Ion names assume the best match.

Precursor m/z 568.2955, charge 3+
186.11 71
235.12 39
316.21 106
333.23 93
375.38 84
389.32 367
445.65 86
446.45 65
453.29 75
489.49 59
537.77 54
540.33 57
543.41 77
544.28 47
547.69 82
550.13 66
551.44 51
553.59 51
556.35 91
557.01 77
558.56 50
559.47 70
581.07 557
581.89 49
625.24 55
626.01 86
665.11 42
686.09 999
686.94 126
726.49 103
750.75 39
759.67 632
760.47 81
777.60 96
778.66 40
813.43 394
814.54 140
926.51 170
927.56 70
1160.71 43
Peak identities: {"y3 +MFR": 453.29, "y5 +GD": 625.24, "y6 +T": 726.49, "y7 +S": 813.43, "y8 +I": 926.51, "y10 +PH": 1160.71, "y10^2+": 581.07, "y12^2+ +PI": 686.09, "y13^2+ +F": 759.67, "b1 +(+57.02)-K": 186.11, "b2 +F": 333.23, "b4 +PI": 543.41, "b6 +PH": 777.60, "b6^2+": 389.32, "b7^2+ +I": 445.65, "b8^2+ +S": 489.49, "b11^2+ +TGD": 626.01, "b2-17": 316.21, "b10-18^2+": 559.47, "b6 isotope": 778.66, "y7 isotope": 814.54, "y8 isotope": 927.56}
Rank 1: (+57.02)-KFPIPHISTGDMFR [0.55]; or K(+57.02)FPIPHISTGDMFR [0.35]
Positional isomers that this scan does not fully resolve.
Organism: Staphylococcus aureus
Measured neutral mass: 1701.865 Da

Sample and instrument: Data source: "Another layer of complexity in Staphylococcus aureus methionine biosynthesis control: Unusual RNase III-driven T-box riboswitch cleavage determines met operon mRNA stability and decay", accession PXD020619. The biological source of the sample is Staphylococcus aureus subsp. aureus str. Newman. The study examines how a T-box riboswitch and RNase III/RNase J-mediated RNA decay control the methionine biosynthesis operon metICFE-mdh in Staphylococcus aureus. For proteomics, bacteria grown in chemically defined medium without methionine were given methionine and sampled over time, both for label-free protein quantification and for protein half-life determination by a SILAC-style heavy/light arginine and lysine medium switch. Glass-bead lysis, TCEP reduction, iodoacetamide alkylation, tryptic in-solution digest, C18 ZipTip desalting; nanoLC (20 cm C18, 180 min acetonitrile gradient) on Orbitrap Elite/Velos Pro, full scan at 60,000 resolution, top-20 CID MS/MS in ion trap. Experimental condition: strain: Newman; material: cells; medium: chemically defined medium without methionine; treatment: methionine addition after methionine deprivation; dose: 10 mM methionine; time: 60 min after methionine addition; method: Orbitrap Elite, label-free. Digestion: trypsin. The fragments were produced by CID. The fragment scans are low resolution (about ±0.5 m/z).